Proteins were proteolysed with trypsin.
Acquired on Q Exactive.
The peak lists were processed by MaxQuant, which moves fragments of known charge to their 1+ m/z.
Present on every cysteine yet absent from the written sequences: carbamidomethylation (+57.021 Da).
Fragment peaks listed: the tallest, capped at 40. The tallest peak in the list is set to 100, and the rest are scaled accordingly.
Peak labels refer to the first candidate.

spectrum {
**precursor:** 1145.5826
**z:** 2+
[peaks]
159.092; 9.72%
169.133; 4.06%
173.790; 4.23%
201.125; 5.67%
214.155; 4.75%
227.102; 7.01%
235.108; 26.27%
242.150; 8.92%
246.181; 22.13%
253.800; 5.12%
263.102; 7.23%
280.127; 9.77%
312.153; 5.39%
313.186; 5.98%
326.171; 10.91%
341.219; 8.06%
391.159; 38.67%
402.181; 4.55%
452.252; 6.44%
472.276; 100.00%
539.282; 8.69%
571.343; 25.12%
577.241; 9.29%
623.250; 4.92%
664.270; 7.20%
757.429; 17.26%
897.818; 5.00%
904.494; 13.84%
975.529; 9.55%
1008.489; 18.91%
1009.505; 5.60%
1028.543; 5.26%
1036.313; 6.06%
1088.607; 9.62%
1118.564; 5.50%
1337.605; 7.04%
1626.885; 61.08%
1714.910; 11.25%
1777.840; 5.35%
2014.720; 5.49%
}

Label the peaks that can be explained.
246.181  y2
472.276  y4
571.343  y5
757.429  y6
904.494  y7
975.529  y8
1088.607  y9
1626.885  y14
263.102  b2
391.159  b3
577.241  b4
664.270  b5
235.108  a2
227.102  PE internal
312.153  PVD internal
326.171  VPE internal
341.219  NII internal
539.282  PVDNI internal
159.092  W immonium

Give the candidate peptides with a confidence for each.
DFQWSPVDNIIAFWVPEVK (firm)

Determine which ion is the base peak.
The ion y4 accounts for m/z 472.276: the last 4 residues (PEVK), charge 1+.

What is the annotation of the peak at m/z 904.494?
The peak at m/z 904.494 belongs to y7, i.e. the last 7 residues (FWVPEVK), charge 1+.